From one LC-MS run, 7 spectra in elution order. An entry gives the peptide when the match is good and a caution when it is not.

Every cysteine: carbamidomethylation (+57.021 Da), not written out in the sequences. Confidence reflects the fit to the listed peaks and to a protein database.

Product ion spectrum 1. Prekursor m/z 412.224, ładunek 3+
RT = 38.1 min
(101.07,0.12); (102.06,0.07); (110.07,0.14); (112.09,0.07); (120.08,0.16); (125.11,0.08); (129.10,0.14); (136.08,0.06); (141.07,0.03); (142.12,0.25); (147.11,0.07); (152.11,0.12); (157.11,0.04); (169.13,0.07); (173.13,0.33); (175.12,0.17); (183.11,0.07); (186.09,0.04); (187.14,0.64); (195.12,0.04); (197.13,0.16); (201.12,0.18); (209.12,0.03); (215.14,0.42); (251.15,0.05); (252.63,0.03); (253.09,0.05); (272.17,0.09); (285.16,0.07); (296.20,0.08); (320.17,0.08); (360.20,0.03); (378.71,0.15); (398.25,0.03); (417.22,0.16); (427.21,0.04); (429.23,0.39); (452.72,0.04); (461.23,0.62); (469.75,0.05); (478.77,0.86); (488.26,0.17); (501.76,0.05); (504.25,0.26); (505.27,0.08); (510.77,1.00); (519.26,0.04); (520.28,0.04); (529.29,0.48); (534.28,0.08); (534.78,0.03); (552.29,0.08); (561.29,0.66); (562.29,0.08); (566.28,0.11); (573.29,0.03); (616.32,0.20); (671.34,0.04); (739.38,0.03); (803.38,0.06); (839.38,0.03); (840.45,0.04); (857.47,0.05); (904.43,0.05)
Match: RYPAQLSGGQR with an M+2 precursor
Probability correct: 85%
Alternative assignments: something else [15%]
Modified residues: none
Explained intensity: 14%
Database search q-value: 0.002
Precursor neutral mass: 1233.650 Da (M+2 peak)
Stretches of unproven order: R1-Y2, S7-G8, G9-Q10
Matched peaks: 175.12 -> y1 +R | 360.20 -> y3 +GQ | 504.25 -> y5 +SG | 252.63 -> y5(2+) | 320.17 -> b2 +RY | 417.22 -> b3 +P | 209.12 -> b3(2+) | 488.26 -> b4 +A | 616.32 -> b5 +Q | 157.11 -> y1-18 | 101.07 -> imm(Q) | 112.09 -> imm(R-17) | 136.08 -> imm(Y)

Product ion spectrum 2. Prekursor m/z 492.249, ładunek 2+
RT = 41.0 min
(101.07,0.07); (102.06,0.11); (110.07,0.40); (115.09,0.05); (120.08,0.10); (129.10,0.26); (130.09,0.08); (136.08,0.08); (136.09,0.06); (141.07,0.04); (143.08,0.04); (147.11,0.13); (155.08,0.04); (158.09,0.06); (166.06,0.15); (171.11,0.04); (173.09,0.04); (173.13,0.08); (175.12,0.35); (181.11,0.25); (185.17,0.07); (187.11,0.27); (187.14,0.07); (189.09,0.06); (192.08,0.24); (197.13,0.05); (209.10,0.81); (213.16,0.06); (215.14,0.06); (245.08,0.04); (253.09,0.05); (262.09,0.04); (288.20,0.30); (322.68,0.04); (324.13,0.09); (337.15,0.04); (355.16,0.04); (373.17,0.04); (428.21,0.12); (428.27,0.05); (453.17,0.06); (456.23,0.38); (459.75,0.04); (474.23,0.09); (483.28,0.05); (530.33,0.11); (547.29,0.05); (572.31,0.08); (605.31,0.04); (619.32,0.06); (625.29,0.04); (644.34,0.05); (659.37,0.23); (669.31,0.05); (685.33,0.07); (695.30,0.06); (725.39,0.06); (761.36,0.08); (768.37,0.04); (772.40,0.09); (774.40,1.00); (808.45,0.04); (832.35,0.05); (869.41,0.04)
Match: AHDEIEIR with an M+1 precursor
Probability correct: 90%
Modified residues: none
Explained intensity: 55%
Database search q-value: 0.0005
Precursor neutral mass: 982.483 Da (M+1 peak)
Stretches of unproven order: I5-E6
Matched peaks: 175.12 -> y1 +R | 288.20 -> y2 +I | 530.33 -> y4 +IE | 659.37 -> y5 +E | 774.40 -> y6 +D | 456.23 -> y7(2+) +H | 209.10 -> b2 +AH | 324.13 -> b3 +D | 453.17 -> b4 +E | 695.30 -> b6 +IE | 158.09 -> y1-17 | 181.11 -> a2 | 245.08 -> internal DE | 253.09 -> internal HD | 102.06 -> imm(E) | 110.07 -> imm(H)

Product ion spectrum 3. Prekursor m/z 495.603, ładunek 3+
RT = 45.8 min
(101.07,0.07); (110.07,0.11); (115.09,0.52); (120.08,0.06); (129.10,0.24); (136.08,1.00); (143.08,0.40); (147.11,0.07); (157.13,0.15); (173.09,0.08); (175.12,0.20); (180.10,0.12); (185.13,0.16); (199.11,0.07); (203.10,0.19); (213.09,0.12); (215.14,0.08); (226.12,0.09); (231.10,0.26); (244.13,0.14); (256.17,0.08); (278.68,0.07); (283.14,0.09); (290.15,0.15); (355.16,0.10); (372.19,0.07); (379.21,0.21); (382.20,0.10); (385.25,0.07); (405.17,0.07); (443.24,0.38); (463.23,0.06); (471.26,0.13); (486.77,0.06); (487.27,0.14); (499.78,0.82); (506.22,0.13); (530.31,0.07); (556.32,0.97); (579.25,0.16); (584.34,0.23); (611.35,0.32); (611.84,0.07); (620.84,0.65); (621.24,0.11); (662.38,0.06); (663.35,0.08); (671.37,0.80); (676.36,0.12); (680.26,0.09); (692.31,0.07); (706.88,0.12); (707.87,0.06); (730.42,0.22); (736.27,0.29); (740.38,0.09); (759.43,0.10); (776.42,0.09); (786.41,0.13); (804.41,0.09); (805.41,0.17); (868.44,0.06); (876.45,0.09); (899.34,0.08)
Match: AATEILQGGRPGTRG with an M+1 precursor
Probability correct: 99%
Modified residues: none
Explained intensity: 51%
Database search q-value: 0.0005
Precursor neutral mass: 1483.787 Da (M+1 peak)
Stretches of unproven order: G8-R10, P11-G15
Matched peaks: 487.27 -> y5 | 379.21 -> y8(2+) +GGR | 443.24 -> y9(2+) +Q | 499.78 -> y10(2+) +L | 556.32 -> y11(2+) +I | 620.84 -> y12(2+) +E | 671.37 -> y13(2+) +T | 706.88 -> y14(2+) +A | 143.08 -> b2 +AA | 244.13 -> b3 +T | 740.38 -> y8-17 | 868.44 -> y9-17 | 611.84 -> y12-18(2+) | 226.12 -> b3-18 | 355.16 -> b4-18 | 115.09 -> a2 | 173.09 -> internal AT | 203.10 -> internal TE-28 | 213.09 -> internal TE-18 | 231.10 -> internal TE | 101.07 -> imm(Q)

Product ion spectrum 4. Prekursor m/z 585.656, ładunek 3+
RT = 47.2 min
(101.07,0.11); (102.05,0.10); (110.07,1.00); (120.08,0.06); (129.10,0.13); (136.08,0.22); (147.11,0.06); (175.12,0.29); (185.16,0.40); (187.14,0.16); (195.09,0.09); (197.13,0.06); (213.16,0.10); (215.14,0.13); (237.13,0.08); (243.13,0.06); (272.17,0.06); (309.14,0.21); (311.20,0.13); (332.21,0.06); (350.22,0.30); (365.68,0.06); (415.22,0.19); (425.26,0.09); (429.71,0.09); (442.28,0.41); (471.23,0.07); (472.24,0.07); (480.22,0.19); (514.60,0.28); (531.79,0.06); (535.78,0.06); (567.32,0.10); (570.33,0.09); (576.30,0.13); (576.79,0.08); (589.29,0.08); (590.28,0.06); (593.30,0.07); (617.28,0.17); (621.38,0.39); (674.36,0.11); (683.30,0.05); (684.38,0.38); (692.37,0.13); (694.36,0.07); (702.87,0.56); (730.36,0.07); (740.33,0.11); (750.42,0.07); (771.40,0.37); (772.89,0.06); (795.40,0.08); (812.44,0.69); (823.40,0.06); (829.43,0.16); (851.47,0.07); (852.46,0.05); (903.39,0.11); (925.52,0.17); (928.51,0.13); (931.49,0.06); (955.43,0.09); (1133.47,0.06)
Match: LVHGGIDHIQNQPVAR with an M+1 precursor
Probability correct: 99%
Modified residues: none
Explained intensity: 59%
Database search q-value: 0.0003
Precursor neutral mass: 1753.946 Da (M+1 peak)
Stretches of unproven order: L1-V2, G5-D7, N11-Q12, P13-A15
Matched peaks: 175.12 -> y1 +R | 442.28 -> y4 +PVA | 684.38 -> y6 +NQ | 812.44 -> y7 +Q | 925.52 -> y8 +I | 674.36 -> y12(2+) | 702.87 -> y13(2+) +G | 771.40 -> y14(2+) +H | 514.60 -> y14(3+) | 213.16 -> b2 +LV | 350.22 -> b3 +H | 692.37 -> b7 | 829.43 -> b8 +H | 415.22 -> b8(2+) | 795.40 -> y7-17 | 694.36 -> y13-17(2+) | 332.21 -> b3-18 | 185.16 -> a2 | 195.09 -> internal HG | 197.13 -> internal PV | 237.13 -> internal VH | 101.07 -> imm(Q) | 110.07 -> imm(H)

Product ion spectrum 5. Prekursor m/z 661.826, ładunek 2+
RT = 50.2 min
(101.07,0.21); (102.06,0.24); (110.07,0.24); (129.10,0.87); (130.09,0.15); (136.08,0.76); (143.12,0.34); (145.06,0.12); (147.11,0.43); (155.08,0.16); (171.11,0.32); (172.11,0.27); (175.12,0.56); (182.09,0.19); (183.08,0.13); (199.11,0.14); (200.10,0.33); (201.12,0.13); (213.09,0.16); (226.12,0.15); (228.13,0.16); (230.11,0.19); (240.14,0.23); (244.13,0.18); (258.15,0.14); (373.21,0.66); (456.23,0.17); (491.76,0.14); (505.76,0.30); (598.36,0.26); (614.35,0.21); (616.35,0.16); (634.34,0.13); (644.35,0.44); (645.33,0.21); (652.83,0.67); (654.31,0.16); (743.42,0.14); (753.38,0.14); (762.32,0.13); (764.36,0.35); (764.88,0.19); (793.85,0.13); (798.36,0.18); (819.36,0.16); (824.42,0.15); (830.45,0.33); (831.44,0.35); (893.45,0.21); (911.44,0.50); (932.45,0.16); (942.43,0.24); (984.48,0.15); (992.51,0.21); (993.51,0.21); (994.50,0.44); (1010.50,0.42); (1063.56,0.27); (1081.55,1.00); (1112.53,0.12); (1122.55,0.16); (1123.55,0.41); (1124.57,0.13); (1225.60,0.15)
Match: QAEYSQAGLPEK with an M+2 precursor
Probability correct: 75%
Alternative assignments: something else [25%]
Precursor neutral mass: 1321.637 Da (M+2 peak)
Matched peaks: 147.11 -> y1 +K | 373.21 -> y3 +PE | 614.35 -> y6 +AGL | 992.51 -> y9 +YSQ | 200.10 -> b2 +QA | 129.10 -> y1-18 | 130.09 -> y1-17 | 258.15 -> y2-18 | 182.09 -> b2-18 | 183.08 -> b2-17 | 101.07 -> a1 | 172.11 -> a2 | 102.06 -> imm(E) | 136.08 -> imm(Y) | 993.51 -> y9 M+1

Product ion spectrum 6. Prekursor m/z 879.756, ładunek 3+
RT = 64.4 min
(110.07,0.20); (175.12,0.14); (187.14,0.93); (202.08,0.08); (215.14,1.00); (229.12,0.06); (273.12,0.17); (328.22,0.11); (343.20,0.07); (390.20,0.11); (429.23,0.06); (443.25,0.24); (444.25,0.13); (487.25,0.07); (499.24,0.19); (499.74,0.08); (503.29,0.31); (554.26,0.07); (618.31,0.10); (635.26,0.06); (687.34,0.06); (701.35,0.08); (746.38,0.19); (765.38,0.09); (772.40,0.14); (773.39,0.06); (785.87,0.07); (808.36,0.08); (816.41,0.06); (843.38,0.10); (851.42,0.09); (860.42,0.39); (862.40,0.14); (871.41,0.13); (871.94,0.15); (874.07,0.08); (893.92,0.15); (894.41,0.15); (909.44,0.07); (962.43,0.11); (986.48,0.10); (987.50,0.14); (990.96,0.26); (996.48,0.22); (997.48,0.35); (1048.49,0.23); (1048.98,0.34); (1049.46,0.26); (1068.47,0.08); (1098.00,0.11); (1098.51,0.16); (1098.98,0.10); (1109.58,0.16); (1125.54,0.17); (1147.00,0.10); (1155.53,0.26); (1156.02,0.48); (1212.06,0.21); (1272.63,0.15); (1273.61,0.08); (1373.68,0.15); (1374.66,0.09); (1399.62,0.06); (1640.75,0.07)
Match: TLIDVN(+0.98)GHTDSTGSLQHNQDLSQR
Probability correct: 98%
Modified residues: deamidation on N6
Explained intensity: 64%
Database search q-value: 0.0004
Precursor neutral mass: 2636.246 Da
Stretches of unproven order: T1-L2, G7-H8, S11-S14, S22-Q23
Matched peaks: 175.12 -> y1 +R | 390.20 -> y3 +SQ | 503.29 -> y4 +L | 618.31 -> y5 +D | 746.38 -> y6 +Q | 860.42 -> y7 +N | 997.48 -> y8 +H | 499.24 -> y8(2+) | 1125.54 -> y9 +Q | 785.87 -> y14(2+) | 843.38 -> y15(2+) +D | 893.92 -> y16(2+) +T | 990.96 -> y18(2+) +GH | 1048.49 -> y19(2+) +N(+0.98) | 1098.00 -> y20(2+) +V | 1155.53 -> y21(2+) +D | 1212.06 -> y22(2+) +I | 215.14 -> b2 +TL | 328.22 -> b3 +I | 443.25 -> b4 +D | 851.42 -> b8 | 1399.62 -> b14 | 1640.75 -> b16 +LQ | 554.26 -> y9-18(2+) | 1147.00 -> y21-17(2+) | 187.14 -> a2 | 874.07 -> p-17(3+) | 229.12 -> internal ID | 110.07 -> imm(H) | 1098.51 -> y20(2+) M+1 | 1156.02 -> y21(2+) M+1

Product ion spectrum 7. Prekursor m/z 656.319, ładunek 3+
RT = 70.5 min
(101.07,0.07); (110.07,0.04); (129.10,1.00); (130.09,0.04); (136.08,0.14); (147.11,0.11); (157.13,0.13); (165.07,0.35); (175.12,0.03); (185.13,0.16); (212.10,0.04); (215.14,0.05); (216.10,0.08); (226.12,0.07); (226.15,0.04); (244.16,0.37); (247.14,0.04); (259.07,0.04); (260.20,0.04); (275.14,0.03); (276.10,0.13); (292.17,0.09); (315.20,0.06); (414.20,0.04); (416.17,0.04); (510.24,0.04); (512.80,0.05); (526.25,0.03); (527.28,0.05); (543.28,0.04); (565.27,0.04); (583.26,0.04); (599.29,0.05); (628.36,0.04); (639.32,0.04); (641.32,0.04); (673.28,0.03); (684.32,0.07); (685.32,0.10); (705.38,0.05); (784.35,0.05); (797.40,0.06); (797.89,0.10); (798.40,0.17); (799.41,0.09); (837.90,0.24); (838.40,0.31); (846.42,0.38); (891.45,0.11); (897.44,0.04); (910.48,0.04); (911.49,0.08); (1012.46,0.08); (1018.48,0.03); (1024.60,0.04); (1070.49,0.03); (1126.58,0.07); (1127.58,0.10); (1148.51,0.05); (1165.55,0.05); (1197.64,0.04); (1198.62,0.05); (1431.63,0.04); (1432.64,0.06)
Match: YKPGFAHFDYVNPDAPK with an M+1 precursor
Probability correct: 99%
Modified residues: none
Explained intensity: 42%
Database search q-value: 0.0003
Precursor neutral mass: 1965.935 Da (M+1 peak)
Stretches of unproven order: Y1-K2, P3-H7, D9-V11, P13-D14
Matched peaks: 147.11 -> y1 +K | 244.16 -> y2 +P | 315.20 -> y3 +A | 527.28 -> y5 +PD | 641.32 -> y6 +N | 1018.48 -> y9 +DYV | 1165.55 -> y10 +F | 837.90 -> y15(2+) | 292.17 -> b2 +YK | 129.10 -> y1-18 | 130.09 -> y1-17 | 275.14 -> b2-17 | 510.24 -> internal PGFAH | 110.07 -> imm(H) | 136.08 -> imm(Y) | 838.40 -> y15(2+) M+1

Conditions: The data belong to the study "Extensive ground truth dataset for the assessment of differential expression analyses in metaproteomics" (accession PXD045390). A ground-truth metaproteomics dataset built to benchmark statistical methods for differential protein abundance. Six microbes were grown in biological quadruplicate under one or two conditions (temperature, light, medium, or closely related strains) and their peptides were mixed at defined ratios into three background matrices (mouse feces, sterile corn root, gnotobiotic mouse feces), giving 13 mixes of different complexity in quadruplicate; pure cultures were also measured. The digesting enzyme was trypsin. The measurements used Orbitrap Exploris 480 as the mass spectrometer and HCD for fragmentation.